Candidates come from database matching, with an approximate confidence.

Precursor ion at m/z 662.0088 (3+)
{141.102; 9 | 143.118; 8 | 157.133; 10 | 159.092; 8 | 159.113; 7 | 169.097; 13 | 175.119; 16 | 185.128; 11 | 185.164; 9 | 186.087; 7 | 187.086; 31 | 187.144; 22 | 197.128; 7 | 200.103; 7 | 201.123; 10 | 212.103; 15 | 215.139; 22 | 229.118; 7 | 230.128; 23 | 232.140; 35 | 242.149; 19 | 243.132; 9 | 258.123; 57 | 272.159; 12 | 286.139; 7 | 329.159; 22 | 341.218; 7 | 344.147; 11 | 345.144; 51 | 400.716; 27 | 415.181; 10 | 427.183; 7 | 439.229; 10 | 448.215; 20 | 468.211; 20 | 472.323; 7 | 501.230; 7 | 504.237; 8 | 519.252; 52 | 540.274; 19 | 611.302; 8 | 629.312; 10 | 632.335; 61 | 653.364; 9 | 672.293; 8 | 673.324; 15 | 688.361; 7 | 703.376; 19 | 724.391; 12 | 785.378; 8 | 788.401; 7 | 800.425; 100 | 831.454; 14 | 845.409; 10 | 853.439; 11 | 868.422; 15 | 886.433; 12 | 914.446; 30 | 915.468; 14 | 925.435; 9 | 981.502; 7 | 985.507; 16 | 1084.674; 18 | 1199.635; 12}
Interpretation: AWALDDITLANPALATDGR
Confidence in the match: secure
Monoisotopic mass: 1983.0062 Da
Precursor error: -0.8 ppm
Matched intensity: 61%
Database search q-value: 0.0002
Observed mass: 1983.005 Da
Assignments: 175.119 [y_1], 232.140 [y_2], 448.215 [y_4], 519.252 [y_5], 632.335 [y_6], 703.376 [y_7], 800.425 [y_8], 400.716 [y_8^2], 985.507 [y_10], 1199.635 [y_12], 258.123 [b_2], 329.159 [b_3], 672.293 [b_6], 785.378 [b_7], 886.433 [b_8], 868.422 [b_8-18], 981.502 [b_9-18], 230.128 [a_2], 141.102 [internal PA-28], 157.133 [internal AL-28], 169.097 [internal PA], 185.128 [internal AL], 186.087 [internal AN], 187.144 [internal IT-28], 197.128 [internal IT-18], 201.123 [internal LD-28], 212.103 [internal NP], 215.139 [internal IT], 229.118 [internal LD], 344.147 [internal LDD], 415.181 [internal ALDD], 159.092 [imm W]

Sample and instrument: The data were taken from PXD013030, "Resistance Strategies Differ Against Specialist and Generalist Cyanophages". The peptides come from proteins digested with trypsin. These are HCD spectra acquired on Q Exactive.